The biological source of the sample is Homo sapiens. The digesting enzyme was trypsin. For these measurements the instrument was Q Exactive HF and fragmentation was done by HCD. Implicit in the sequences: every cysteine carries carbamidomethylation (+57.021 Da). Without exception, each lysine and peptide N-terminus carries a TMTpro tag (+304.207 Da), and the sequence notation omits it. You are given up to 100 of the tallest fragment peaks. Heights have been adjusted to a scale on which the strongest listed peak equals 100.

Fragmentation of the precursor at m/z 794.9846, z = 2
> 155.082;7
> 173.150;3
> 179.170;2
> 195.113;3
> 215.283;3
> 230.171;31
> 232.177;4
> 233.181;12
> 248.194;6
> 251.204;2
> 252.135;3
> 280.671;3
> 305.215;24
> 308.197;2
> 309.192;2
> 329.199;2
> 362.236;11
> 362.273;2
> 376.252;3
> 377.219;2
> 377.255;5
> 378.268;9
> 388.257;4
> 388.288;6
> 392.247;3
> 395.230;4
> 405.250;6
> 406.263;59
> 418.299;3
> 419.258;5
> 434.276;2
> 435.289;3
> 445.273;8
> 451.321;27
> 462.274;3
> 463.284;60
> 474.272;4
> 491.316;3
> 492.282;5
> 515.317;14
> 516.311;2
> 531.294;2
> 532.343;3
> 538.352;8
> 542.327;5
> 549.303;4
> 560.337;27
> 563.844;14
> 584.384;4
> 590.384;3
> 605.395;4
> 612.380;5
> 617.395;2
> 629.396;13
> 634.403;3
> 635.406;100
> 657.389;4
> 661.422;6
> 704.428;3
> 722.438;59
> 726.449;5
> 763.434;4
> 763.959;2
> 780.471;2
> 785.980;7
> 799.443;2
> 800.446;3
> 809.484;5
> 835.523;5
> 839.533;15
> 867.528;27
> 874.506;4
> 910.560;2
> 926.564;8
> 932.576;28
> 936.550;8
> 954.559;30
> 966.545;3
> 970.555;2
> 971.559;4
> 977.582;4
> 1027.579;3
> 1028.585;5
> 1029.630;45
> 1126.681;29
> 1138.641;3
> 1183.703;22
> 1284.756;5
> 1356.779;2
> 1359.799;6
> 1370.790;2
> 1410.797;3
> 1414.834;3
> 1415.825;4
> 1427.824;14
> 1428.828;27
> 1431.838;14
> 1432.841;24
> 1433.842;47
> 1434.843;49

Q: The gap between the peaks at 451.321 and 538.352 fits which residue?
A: The spacing of 87.031 matches serine (S), whose residue mass is 87.032.

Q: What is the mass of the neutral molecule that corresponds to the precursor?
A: Neutral mass: 1587.955 Da; formula: (m/z − 1.00728) × 2.

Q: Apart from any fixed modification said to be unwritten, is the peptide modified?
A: None.

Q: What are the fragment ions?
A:
451.32 y1 +K
538.35 y2 +S
635.41 y3 +P
722.44 y4 +S
835.52 y5 +I
932.58 y6 +P
1029.63 y7 +P
515.32 y7^2
1126.68 y8 +P
563.84 y8^2
1183.70 y9 +G
406.26 b1 +T
463.28 b2 +G
560.34 b3 +P
657.39 b4 +P
867.53 b6 +PI
954.56 b7 +S
1138.64 b9 +PS
617.40 y3-18
704.43 y4-18
445.27 b2-18
542.33 b3-18
936.55 b7-18
378.27 a1
435.29 a2
532.34 a3
629.40 a4
839.53 a6
926.56 a7
785.98 parent-18^2
155.08 int. GP
195.11 int. PP
252.14 int. GPP
308.20 int. PPI
395.23 int. PPIS
405.25 int. PPPI
492.28 int. PPPIS
305.22 whole tag

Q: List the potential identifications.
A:
1) TGPPPISPSK | high, 99%

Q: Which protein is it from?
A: Transcription cofactor vestigial-like protein 4 (VGLL4, Q14135), residues 46 to 55.

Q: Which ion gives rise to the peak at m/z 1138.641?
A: m/z: 1138.641 | Ion: b9 | Description: the first 9 residues (TGPPPISPS), charge 1+

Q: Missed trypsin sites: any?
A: Count: 0.

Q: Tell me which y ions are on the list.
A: y1, y2, y3, y4, y5, y6, y7, y8 and y9.